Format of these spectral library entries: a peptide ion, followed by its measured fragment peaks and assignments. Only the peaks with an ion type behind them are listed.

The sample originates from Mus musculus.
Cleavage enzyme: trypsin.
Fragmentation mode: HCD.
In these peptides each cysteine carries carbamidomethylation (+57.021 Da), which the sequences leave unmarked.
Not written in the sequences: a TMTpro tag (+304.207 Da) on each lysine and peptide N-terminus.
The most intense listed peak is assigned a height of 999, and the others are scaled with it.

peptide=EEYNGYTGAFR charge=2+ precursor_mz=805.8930
120.081 ; intensité 376 imm F
136.076 ; intensité 521 imm Y
158.092 ; intensité 226 y1-NH3+
175.119 ; intensité 812 y1+
305.161 ; intensité 296 y2-NH3+
434.258 ; intensité 477 b1+
450.246 ; intensité 208 y4+
563.300 ; intensité 425 b2+
726.364 ; intensité 283 b3+
771.379 ; intensité 346 y7+
796.886 ; intensité 466 parent-H2O++
840.407 ; intensité 311 b4+
885.421 ; intensité 341 y8+
897.428 ; intensité 537 b5+
1032.497 ; intensité 171 a6+
1048.485 ; intensité 891 y9+
1060.492 ; intensité 376 b6+
1161.539 ; intensité 215 b7+
1177.527 ; intensité 999 y10+
1218.562 ; intensité 191 b8+
1289.600 ; intensité 358 b9+
Match confidence: 99%

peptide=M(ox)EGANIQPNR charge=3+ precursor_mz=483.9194
175.119 ; intensité 189 y1+
193.611 ; intensité 91 y3++
305.214 ; intensité 154 tag ion
386.214 ; intensité 999 y3+
452.249 ; intensité 330 b1+
497.246 ; intensité 121 y4-NH3+
514.273 ; intensité 393 y4+
581.293 ; intensité 93 b2+
627.356 ; intensité 386 y5+
638.311 ; intensité 402 b3+
645.348 ; intensité 93 b4-CH4SO+
709.351 ; intensité 197 b4+
741.399 ; intensité 275 y6+
823.394 ; intensité 340 b5+
Match confidence: 99%

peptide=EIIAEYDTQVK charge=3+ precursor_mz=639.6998
136.076 ; intensité 637 imm Y
189.087 ; intensité 40 int. DT-CO
201.087 ; intensité 107 int. AE
217.082 ; intensité 71 int. DT
230.113 ; intensité 100 int. TQ
279.098 ; intensité 101 int. YD
362.134 ; intensité 70 int. YDT-H2O
380.145 ; intensité 47 int. YDT
434.257 ; intensité 123 b1+
451.320 ; intensité 999 y1+
479.177 ; intensité 46 int. AEYD
547.341 ; intensité 314 b2+
550.388 ; intensité 668 y2+
620.325 ; intensité 56 y8-H2O++
660.425 ; intensité 500 b3+
678.447 ; intensité 152 y3+
731.462 ; intensité 535 b4+
779.494 ; intensité 112 y4+
832.510 ; intensité 45 a5+
860.505 ; intensité 890 b5+
876.511 ; intensité 45 y5-H2O+
894.522 ; intensité 81 y5+
1023.567 ; intensité 157 b6+
1138.595 ; intensité 203 b7+
1221.637 ; intensité 43 b8-H2O+
Match confidence: 99%

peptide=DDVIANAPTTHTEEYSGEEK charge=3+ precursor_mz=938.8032
239.114 ; intensité 136 int. TH
420.241 ; intensité 196 b1+
451.320 ; intensité 340 y1+
535.268 ; intensité 597 b2+
580.362 ; intensité 228 y2+
634.336 ; intensité 639 b3+
709.405 ; intensité 140 y3+
711.371 ; intensité 136 b11-H2O++
720.376 ; intensité 162 b11++
747.420 ; intensité 627 b4+
756.857 ; intensité 209 y10++
766.427 ; intensité 536 y4+
770.899 ; intensité 242 b12++
818.457 ; intensité 415 b5+
826.417 ; intensité 137 b13-H2O++
835.419 ; intensité 200 b13++
835.922 ; intensité 270 b13++ iso1
853.458 ; intensité 735 y5+
899.942 ; intensité 419 b14++
906.434 ; intensité 309 y13++
932.500 ; intensité 543 b6+
932.798 ; intensité 460 parent-H2O+++
981.475 ; intensité 226 b15++
1003.537 ; intensité 999 b7+
1016.523 ; intensité 542 y6+
1024.989 ; intensité 116 b16++
1145.563 ; intensité 352 y7+
1201.644 ; intensité 109 b9+
1274.605 ; intensité 402 y8+
1284.681 ; intensité 126 b10-H2O+
1302.685 ; intensité 131 b10+
1375.656 ; intensité 560 y9+
1512.713 ; intensité 189 y10+
1811.858 ; intensité 180 y13+
Match confidence: 99%

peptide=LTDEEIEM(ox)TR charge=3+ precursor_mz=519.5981
175.119 ; intensité 158 y1+
217.082 ; intensité 104 int. TD
241.081 ; intensité 73 int. EE-H2O
245.077 ; intensité 155 int. DE
259.092 ; intensité 89 int. EE
276.166 ; intensité 141 y2+
305.214 ; intensité 135 tag ion
333.167 ; intensité 82 y5++
359.203 ; intensité 102 y3-CH4SO+
418.298 ; intensité 399 b1+
423.202 ; intensité 241 y3+
488.246 ; intensité 540 y4-CH4SO+
501.335 ; intensité 157 b2-H2O+
534.232 ; intensité 94 y4-H2O+
552.244 ; intensité 999 y4+
601.329 ; intensité 390 y5-CH4SO+
634.373 ; intensité 892 b3+
665.328 ; intensité 586 y5+
730.372 ; intensité 198 y6-CH4SO+
735.421 ; intensité 84 a4+
763.415 ; intensité 606 b4+
794.370 ; intensité 218 y6+
864.462 ; intensité 109 a5+
874.447 ; intensité 79 b5-H2O+
892.458 ; intensité 898 b5+
Match confidence: 99%

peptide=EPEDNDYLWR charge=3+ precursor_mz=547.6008
136.076 ; intensité 293 imm Y
159.092 ; intensité 71 imm W
175.119 ; intensité 196 y1+
199.107 ; intensité 72 int. PE-CO
227.102 ; intensité 100 int. PE
230.077 ; intensité 71 int. DN
305.214 ; intensité 72 tag ion
342.129 ; intensité 102 int. PED
344.172 ; intensité 72 y2-NH3+
361.198 ; intensité 326 y2+
406.262 ; intensité 85 a1+
434.257 ; intensité 999 b1+
474.282 ; intensité 345 y3+
531.310 ; intensité 75 b2+
571.199 ; intensité 42 int. PEDND
595.759 ; intensité 31 y9-NH3++
632.357 ; intensité 32 a3+
637.345 ; intensité 422 y4+
660.353 ; intensité 229 b3+
752.373 ; intensité 302 y5+
757.369 ; intensité 32 b4-H2O+
775.379 ; intensité 180 b4+
849.388 ; intensité 46 y6-NH3+
866.413 ; intensité 164 y6+
964.415 ; intensité 142 y7-NH3+
981.441 ; intensité 203 y7+
987.425 ; intensité 37 b6-NH3+
1004.449 ; intensité 127 b6+
1093.458 ; intensité 44 y8-NH3+
Match confidence: 99%